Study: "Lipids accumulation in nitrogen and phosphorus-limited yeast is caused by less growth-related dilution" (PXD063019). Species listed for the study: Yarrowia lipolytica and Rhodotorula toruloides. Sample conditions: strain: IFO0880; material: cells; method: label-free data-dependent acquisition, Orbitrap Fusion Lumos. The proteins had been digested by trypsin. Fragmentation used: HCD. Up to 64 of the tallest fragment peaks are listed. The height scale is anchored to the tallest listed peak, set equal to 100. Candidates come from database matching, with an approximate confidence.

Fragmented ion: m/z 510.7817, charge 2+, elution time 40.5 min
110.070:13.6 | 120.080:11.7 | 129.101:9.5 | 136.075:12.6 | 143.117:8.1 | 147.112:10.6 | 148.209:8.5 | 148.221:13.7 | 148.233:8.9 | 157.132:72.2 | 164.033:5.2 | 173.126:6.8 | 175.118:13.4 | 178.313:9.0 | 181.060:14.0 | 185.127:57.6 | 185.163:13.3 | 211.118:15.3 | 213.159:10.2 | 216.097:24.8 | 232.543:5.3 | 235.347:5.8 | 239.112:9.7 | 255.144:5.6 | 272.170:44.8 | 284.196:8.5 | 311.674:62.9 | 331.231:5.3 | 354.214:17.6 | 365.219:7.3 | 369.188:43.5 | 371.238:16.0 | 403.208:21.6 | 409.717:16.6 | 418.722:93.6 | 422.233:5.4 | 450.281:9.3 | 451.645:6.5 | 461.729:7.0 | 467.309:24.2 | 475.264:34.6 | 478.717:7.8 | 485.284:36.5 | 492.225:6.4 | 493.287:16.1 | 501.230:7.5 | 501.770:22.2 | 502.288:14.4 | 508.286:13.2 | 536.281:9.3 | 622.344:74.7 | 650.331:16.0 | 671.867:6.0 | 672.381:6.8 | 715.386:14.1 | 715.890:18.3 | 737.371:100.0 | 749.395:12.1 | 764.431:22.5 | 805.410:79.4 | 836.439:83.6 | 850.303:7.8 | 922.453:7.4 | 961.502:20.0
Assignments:
110.070 → immonium H
157.132 → a2
175.118 → y1
185.127 → b2
185.163 → int LV-CO
213.159 → int LV
255.144 → y2-NH3
272.170 → y2
284.196 → b3
311.674 → y5 2+
354.214 → y3-NH3
369.188 → y6 2+
371.238 → y3
409.717 → y7-H2O 2+
418.722 → y7 2+
475.264 → y8 2+
485.284 → y4
501.770 → p-H2O 2+
508.286 → a5
536.281 → b5
622.344 → y5
650.331 → b6
737.371 → y6
749.395 → b7
836.439 → y7
Possible peptides:
* ALVDHNVPR	secure, 99%
Modifications: none | Molecular formula: C44H73N15O13 | Bond coverage: 8 of 8 | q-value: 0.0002 | Precursor neutral mass: 1019.549 Da | Peptide ends: one end was not made by the enzyme | Order taken from the database: none